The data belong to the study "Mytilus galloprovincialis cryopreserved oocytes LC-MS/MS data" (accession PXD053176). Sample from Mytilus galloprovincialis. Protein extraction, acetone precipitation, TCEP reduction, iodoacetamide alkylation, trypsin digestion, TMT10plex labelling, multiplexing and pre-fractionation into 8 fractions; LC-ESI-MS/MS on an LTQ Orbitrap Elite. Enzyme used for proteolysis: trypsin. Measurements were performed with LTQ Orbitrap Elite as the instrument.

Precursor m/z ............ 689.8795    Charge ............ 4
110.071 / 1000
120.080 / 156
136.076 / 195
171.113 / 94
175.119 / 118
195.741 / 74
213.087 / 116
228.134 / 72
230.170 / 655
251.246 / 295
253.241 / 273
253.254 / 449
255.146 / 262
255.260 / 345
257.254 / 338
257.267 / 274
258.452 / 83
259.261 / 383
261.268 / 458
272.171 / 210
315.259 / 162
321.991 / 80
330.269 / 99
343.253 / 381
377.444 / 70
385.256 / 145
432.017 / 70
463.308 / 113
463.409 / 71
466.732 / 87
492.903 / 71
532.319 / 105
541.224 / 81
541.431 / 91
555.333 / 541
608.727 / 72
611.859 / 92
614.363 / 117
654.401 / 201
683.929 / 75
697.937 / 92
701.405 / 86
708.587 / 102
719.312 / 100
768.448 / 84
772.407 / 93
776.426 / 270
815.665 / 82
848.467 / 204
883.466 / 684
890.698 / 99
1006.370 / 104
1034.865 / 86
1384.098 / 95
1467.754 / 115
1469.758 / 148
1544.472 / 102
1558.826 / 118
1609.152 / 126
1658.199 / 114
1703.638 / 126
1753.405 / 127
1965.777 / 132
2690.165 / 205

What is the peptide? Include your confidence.
(+229.16)-LPDVNDHLFDK(+229.16)IDYVELPR (almost certain)

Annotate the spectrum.
175.12 y1
272.17 y2
385.26 y3
776.43 y6
343.25 b1
555.33 b3
654.40 b4
768.45 b5
883.47 b6
255.15 y2-NH3
315.26 a1
541.22 int PDVND
701.41 int DK(+229.16)ID
110.07 imm(H)
120.08 imm(F)
136.08 imm(Y)
230.17 intact tag